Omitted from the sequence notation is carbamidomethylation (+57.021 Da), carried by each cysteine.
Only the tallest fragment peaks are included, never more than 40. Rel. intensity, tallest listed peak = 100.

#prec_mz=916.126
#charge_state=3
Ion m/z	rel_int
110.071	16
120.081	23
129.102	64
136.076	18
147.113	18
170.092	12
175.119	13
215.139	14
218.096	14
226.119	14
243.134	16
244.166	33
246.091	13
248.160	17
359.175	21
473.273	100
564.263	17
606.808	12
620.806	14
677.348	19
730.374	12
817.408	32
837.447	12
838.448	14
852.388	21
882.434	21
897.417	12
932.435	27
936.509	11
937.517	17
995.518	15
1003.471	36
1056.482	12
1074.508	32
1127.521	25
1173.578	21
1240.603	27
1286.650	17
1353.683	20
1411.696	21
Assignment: no confident match
Observed mass: 2745.356 Da

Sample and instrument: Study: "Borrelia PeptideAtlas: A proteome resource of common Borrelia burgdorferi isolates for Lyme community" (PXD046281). Derived from Borreliella burgdorferi. Experimental condition: run type: fraction series; strain: B31-5A4; extract: total proteome, high pH reversed-phase fractionation; fraction: fraction 3.